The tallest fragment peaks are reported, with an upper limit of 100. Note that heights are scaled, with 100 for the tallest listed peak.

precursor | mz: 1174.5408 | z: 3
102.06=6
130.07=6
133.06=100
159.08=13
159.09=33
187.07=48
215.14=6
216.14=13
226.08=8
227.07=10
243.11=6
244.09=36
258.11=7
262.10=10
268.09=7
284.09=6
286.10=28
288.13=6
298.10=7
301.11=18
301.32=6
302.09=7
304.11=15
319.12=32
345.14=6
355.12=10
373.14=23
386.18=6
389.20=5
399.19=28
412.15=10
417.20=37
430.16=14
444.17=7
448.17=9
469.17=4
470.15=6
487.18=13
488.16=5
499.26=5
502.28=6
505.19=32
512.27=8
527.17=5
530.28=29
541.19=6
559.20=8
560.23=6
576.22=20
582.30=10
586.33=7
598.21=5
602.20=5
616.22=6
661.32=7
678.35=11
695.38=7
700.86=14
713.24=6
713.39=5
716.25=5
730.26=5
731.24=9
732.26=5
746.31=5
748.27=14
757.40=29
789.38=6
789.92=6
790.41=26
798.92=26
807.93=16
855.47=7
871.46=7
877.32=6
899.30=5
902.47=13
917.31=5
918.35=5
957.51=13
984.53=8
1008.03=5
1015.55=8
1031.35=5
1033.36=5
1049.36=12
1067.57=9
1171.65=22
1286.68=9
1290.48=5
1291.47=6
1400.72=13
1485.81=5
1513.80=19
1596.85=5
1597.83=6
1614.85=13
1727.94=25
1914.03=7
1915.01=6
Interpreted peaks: 133.06 y1 +N; 262.10 y2 +E; 319.12 y3 +G; 448.17 y4 +E; 505.19 y5 +G; 576.22 y6 +A; 748.27 y8 +GD; 877.32 y9 +E; 1049.36 y11 +GD; 1291.47 y13 +NQ; 304.11 b3 +DST; 417.20 b4 +L; 530.28 b5 +I; 661.32 b6 +M; 789.38 b7 +Q; 902.47 b8 +L; 1015.55 b9 +L; 1171.65 b10 +R; 586.33 b10++; 1286.68 b11 +D; 1400.72 b12 +N; 700.86 b12++; 1513.80 b13 +L; 757.40 b13++; 1614.85 b14 +T; 807.93 b14++; 1727.94 b15 +L; 1914.03 b16 +W; 957.51 b16++; 1008.03 b17++ +T; 244.09 y2-H2O; 301.11 y3-H2O; 302.09 y3-NH3; 430.16 y4-H2O; 487.18 y5-H2O; 488.16 y5-NH3; 559.20 y6-NH3; 730.26 y8-H2O; 731.24 y8-NH3; 1031.35 y11-H2O; 286.10 b3-H2O; 399.19 b4-H2O; 512.27 b5-H2O; 1596.85 b14-H2O; 1597.83 b14-NH3; 798.92 b14-H2O++; 855.47 b15-H2O++; 389.20 a4; 502.28 a5; 1485.81 a13; 159.08 int. EG-CO; 187.07 int. EG; 215.14 int. TL; 243.11 int. NQ; 258.11 int. AGE; 288.13 int. WT; 373.14 int. EGDA; 386.18 int. RDN; 499.26 int. LRDN; 102.06 imm E; 159.09 imm W
Proposed peptides:
1) DSTLIMQLLRDNLTLWTSENQGDEGDAGEGEN - 0.99
Chemical formula: C145H229N41O59S; Intensity explained: 77%; Backbone bonds with an ion: 25 of 31; Taxon: Mus musculus; Precursor neutral mass: 3520.601 Da; Order not fixed by the main ion series: D1-T3, S18-E19, N20-Q21, G22-D23, G25-D26

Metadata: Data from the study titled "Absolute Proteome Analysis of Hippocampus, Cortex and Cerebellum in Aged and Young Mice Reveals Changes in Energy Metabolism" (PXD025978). Species: Mus musculus. Experimental condition: strain: C57BL/10J; extract: SDS lysate, MED FASP LysC and trypsin digest. Peptides were produced with trypsin as the protease. Spectra were acquired by HCD fragmentation; the instrument was Q Exactive HF.